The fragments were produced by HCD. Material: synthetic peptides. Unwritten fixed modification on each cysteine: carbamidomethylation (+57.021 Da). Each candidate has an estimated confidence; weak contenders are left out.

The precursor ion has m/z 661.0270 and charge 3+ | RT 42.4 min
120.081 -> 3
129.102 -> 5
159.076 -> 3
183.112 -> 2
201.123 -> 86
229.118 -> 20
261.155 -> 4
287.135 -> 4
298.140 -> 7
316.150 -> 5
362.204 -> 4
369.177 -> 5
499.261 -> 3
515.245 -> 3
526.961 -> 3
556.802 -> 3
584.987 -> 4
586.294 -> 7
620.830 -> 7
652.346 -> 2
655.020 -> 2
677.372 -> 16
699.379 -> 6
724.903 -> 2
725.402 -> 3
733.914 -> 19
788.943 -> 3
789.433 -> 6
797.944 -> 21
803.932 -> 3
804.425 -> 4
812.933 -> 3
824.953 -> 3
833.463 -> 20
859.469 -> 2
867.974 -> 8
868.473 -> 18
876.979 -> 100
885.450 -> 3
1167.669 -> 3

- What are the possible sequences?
  - DISAQIIQRAWLSHTNK 99%

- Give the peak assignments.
  261.155,y2
362.204,y3
499.261,y4
586.294,y5
699.379,y6
885.450,y7
556.802,y9++
620.830,y10++
677.372,y11++
733.914,y12++
797.944,y13++
833.463,y14++
876.979,y15++
584.987,y15+++
229.118,b2
316.150,b3
515.245,b5
129.102,y1-H2O
724.903,y12-H2O++
725.402,y12-NH3++
788.943,y13-H2O++
789.433,y13-NH3++
824.953,y14-NH3++
867.974,y15-H2O++
868.473,y15-NH3++
298.140,b3-H2O
369.177,b4-H2O
201.123,a2
655.020,precursor-H2O+++
159.076,internal SA
287.135,internal SAQ